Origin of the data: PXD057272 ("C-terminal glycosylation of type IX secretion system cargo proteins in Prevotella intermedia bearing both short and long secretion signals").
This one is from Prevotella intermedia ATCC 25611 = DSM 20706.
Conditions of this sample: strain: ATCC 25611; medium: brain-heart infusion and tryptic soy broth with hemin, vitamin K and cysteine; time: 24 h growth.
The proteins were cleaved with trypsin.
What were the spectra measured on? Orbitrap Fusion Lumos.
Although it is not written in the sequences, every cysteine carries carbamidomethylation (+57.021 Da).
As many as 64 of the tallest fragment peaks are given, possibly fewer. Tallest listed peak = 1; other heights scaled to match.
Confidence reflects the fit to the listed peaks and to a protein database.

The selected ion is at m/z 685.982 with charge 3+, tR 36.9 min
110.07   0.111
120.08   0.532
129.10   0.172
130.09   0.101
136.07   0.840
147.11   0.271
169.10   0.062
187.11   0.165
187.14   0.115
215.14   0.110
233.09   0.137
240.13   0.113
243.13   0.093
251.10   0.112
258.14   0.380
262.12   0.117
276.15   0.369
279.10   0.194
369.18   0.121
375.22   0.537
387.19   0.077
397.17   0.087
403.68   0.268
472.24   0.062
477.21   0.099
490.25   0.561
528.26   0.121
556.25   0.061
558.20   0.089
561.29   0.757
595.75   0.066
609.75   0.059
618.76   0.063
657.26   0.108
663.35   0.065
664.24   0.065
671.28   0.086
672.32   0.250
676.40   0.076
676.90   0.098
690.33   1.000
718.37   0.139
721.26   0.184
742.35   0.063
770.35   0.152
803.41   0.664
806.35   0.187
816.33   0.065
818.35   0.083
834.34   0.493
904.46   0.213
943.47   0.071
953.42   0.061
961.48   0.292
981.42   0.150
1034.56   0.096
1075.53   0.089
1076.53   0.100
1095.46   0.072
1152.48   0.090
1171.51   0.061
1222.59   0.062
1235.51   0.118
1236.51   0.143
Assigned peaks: 110.07 [immonium H], 120.08 [immonium F], 129.10 [y1-H2O], 130.09 [y1-NH3], 136.07 [immonium Y], 147.11 [y1], 187.14 [internal TI-CO], 215.14 [internal TI], 243.13 [internal IE], 251.10 [a2], 258.14 [y2-H2O], 262.12 [internal FN], 276.15 [y2], 279.10 [b2], 375.22 [y3], 472.24 [y4-H2O], 490.25 [y4], 561.29 [y5], 618.76 [b11-NH3(2+)], 657.26 [b6-CH4SO], 664.24 [b5], 672.32 [y6-H2O], 690.33 [y6], 721.26 [b6], 770.35 [b7-CH4SO], 803.41 [y7], 806.35 [a7], 816.33 [b7-H2O], 834.34 [b7], 904.46 [y8], 943.47 [y9-H2O], 953.42 [a8], 961.48 [y9], 981.42 [b8], 1075.53 [y10], 1076.53 [y10 13C], 1095.46 [b9], 1152.48 [b10], 1222.59 [y11], 1235.51 [b11-H2O], 1236.51 [b11-H2O 13C]
Plausible peptides:
1) YDTM(+15.99)HGIFNGTIEADVEK (0.99)
Modifications: oxidation on M4; Formula: C89H134N22O32S; Explained intensity: 82%; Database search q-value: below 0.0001; Precursor neutral mass: 2054.924 Da